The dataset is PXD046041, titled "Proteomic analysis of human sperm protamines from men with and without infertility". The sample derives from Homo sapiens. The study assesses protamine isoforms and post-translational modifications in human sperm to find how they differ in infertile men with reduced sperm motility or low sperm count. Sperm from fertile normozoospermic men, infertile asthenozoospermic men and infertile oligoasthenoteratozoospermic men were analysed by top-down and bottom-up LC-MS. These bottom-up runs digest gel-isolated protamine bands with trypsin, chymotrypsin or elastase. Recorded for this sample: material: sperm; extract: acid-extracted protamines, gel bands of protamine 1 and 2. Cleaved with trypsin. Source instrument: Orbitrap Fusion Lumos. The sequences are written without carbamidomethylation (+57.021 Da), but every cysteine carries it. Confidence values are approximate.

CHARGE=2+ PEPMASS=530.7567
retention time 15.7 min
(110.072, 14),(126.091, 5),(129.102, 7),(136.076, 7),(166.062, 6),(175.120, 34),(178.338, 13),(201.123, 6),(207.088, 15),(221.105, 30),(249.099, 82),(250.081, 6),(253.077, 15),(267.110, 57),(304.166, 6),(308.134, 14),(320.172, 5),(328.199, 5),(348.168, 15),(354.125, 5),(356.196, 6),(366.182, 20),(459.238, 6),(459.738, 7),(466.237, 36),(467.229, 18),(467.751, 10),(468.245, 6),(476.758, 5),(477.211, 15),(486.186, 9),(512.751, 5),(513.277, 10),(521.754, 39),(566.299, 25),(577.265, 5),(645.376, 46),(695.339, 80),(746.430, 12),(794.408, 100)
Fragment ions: 175.120 y1+ +R, 304.166 y2+ +E, 467.229 y3+ +Y, 566.299 y4+ +V, 695.339 y5+ +E, 348.168 y5++, 794.408 y6+ +V, 466.237 y7++ +H, 267.110 b2+ +EH, 366.182 b3+ +V, 249.099 b2-H2O+, 477.211 b4-H2O+, 521.754 p-H2O++, 110.072 imm H, 136.076 imm Y
Assignment: EHVEVYER, 99%
Formula: C46H69N13O16; Share of listed intensity explained: 68%; Backbone bonds with an ion: 7 of 7; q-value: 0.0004